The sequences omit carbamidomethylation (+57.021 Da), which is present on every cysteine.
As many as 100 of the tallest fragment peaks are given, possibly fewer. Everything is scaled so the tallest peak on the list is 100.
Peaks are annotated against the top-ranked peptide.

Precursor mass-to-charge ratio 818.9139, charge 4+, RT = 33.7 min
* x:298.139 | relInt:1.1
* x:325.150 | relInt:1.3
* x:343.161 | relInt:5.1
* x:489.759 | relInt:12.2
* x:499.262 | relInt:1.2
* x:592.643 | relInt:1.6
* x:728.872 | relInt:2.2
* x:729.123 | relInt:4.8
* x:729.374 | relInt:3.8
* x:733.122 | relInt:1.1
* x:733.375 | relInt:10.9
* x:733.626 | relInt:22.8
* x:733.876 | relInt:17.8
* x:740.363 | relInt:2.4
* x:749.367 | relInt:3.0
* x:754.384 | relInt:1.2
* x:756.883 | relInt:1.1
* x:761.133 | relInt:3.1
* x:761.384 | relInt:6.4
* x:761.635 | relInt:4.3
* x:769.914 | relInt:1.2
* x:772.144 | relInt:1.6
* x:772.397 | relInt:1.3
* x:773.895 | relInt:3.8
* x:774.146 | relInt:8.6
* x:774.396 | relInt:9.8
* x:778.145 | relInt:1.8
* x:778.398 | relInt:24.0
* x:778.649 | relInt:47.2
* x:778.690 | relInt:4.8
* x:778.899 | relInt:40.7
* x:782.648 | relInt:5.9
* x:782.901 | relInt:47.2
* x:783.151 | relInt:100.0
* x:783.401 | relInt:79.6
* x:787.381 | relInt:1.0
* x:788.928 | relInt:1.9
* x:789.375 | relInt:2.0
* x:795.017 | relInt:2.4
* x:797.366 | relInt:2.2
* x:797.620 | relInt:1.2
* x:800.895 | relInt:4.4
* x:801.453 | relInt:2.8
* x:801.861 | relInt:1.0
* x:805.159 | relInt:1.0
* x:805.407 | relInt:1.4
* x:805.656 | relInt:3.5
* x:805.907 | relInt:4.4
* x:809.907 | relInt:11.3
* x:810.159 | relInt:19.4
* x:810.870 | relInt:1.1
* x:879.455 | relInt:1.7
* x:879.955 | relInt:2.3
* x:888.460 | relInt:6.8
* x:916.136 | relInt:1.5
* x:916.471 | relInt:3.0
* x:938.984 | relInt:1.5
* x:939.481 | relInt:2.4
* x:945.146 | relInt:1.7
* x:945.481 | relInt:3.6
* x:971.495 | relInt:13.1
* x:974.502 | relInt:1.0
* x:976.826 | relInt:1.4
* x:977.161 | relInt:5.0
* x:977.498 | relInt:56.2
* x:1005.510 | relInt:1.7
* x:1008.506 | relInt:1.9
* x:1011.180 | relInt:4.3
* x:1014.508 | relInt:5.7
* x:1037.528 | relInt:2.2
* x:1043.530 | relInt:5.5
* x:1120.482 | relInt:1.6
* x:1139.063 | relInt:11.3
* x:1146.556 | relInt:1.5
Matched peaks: no assignments
Proposed sequence: no confident match

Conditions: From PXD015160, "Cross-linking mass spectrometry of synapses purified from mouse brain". Origin (species): Mus musculus. Synaptosomes cross-linked with 1 mM DSSO, urea denaturation, DTT/iodoacetamide, Lys-C and trypsin digestion, C18 desalting, SCX fractionation; C18 reversed-phase LC, Orbitrap Fusion CID-MS2-MS3-ETD-MS2. Sample conditions: material: hippocampal synaptosomes; treatment: DSSO cross-linking. Enzyme used for proteolysis: trypsin. Recorded with CID fragmentation (instrument: LTQ Orbitrap).